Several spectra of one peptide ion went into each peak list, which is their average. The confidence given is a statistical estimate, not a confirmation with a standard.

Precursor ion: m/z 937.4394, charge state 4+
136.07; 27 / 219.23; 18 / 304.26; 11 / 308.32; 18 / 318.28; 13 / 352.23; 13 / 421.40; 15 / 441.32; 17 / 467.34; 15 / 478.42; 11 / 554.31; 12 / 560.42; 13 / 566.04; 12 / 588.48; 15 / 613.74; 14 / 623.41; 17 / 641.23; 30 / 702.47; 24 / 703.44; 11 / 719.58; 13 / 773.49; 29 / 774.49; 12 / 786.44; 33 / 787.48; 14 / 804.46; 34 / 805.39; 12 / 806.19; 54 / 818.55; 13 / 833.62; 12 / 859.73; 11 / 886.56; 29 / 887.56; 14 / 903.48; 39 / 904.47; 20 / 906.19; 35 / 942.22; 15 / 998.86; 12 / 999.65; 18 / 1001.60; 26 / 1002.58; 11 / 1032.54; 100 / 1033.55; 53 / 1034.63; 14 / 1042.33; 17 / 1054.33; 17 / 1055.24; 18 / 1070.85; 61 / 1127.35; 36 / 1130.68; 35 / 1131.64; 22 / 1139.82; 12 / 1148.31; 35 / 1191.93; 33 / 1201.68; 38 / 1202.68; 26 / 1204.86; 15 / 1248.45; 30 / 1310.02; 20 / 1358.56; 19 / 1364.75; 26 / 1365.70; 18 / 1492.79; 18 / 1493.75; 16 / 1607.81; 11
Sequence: DVHDSSYVEPPLLGLQNFQDGAYAEDLANFHER, 99%
Formula: C166H240N44O56 | Theoretical neutral mass: 3745.7285 Da | Bonds covered: 23 of 32 | Residues the ladder does not order: D1-H3, P11-L12, G14-N17, F18-Q19, G21-A22, E32-R33
Annotation:
136.07; 27 "imm Y" / 219.23; 18 "n/a" / 304.26; 11 "y2" / 308.32; 18 "n/a" / 318.28; 13 "n/a" / 352.23; 13 "b3" / 421.40; 15 "n/a" / 441.32; 17 "y3" / 467.34; 15 "b4" / 478.42; 11 "n/a" / 554.31; 12 "b5" / 560.42; 13 "n/a" / 566.04; 12 "y9(2+)" / 588.48; 15 "y4" / 613.74; 14 "n/a" / 623.41; 17 "b6-H2O" / 641.23; 30 "b6" / 702.47; 24 "y5" / 703.44; 11 "y5 isotope" / 719.58; 13 "n/a" / 773.49; 29 "y6" / 774.49; 12 "y6 isotope" / 786.44; 33 "b7-H2O" / 787.48; 14 "b7-H2O isotope" / 804.46; 34 "b7" / 805.39; 12 "b7 isotope" / 806.19; 54 "n/a" / 818.55; 13 "n/a" / 833.62; 12 "n/a" / 859.73; 11 "n/a" / 886.56; 29 "y7" / 887.56; 14 "y7 isotope" / 903.48; 39 "b8" / 904.47; 20 "b8 isotope" / 906.19; 35 "y24(3+)" / 942.22; 15 "y16(2+)" / 998.86; 12 "n/a" / 999.65; 18 "n/a" / 1001.60; 26 "y8" / 1002.58; 11 "y8 isotope" / 1032.54; 100 "b9" / 1033.55; 53 "b9 isotope" / 1034.63; 14 "n/a" / 1042.33; 17 "n/a" / 1054.33; 17 "n/a" / 1055.24; 18 "n/a" / 1070.85; 61 "b19(2+)" / 1127.35; 36 "n/a" / 1130.68; 35 "y9" / 1131.64; 22 "y9 isotope" / 1139.82; 12 "n/a" / 1148.31; 35 "y20(2+)" / 1191.93; 33 "b32(3+) or b22(2+)" / 1201.68; 38 "y10" / 1202.68; 26 "y10 isotope" / 1204.86; 15 "y21(2+)" / 1248.45; 30 "n/a" / 1310.02; 20 "y23(2+)" / 1358.56; 19 "y24(2+)" / 1364.75; 26 "y11" / 1365.70; 18 "y11 isotope" / 1492.79; 18 "y13" / 1493.75; 16 "y13 isotope" / 1607.81; 11 "y14"

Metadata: Taxon: Zea mays. For these spectra the fragmentation method was HCD. Fragment tolerance: 0.5 m/z.